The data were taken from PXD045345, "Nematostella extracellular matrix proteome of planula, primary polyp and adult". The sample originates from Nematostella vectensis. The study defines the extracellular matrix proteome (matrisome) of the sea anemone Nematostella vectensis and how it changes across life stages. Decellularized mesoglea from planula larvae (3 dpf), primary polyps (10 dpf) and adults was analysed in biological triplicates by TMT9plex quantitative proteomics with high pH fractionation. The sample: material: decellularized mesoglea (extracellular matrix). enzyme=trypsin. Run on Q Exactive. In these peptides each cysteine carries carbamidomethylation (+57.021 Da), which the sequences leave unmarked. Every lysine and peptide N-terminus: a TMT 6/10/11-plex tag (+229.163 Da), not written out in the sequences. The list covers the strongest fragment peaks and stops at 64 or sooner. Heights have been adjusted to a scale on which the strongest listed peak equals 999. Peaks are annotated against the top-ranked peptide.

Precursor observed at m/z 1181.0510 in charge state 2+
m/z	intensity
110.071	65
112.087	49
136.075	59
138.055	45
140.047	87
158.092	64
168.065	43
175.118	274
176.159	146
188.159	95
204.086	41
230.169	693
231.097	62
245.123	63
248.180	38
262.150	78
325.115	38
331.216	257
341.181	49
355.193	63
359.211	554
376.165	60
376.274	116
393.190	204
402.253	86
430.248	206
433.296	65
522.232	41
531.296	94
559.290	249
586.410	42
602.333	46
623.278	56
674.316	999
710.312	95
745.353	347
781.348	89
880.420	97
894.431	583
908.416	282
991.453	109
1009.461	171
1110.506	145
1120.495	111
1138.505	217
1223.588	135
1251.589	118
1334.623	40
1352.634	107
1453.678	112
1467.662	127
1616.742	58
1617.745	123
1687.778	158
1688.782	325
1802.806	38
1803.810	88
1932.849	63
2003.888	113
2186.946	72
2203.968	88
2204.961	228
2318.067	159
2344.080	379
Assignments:
imm(R-NH3)	112.09
imm(Y)	136.08
y1-NH3	158.09
y1	175.12
cleaved tag	230.17
int TE	231.10
y2-NH3	245.12
y2	262.15
a1	331.22
b1	359.21
y3-NH3	376.17
y3	393.19
a2	402.25
b2	430.25
y4	522.23
a3	531.30
b3	559.29
y5	623.28
b4	674.32
y6	710.31
b5	745.35
y7	781.35
a6	880.42
y8	894.43
b6	908.42
b7-H2O	991.45
b7	1009.46
y10	1110.51
b8-H2O	1120.50
b8	1138.51
y11	1223.59
b9	1251.59
b10-H2O	1334.62
b10	1352.63
y13	1453.68
b11	1467.66
y14	1616.74
y15	1687.78
y16	1802.81
Assignment: EAEDAYTEITDLASTEMSR
Assignment confidence: 0.99
Mods: only the fixed ones
Mass error: -0.8 ppm
Bond coverage: 18 of 18
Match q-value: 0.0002
Neutral mass: 2360.087 Da
Order not shown by the fragments: none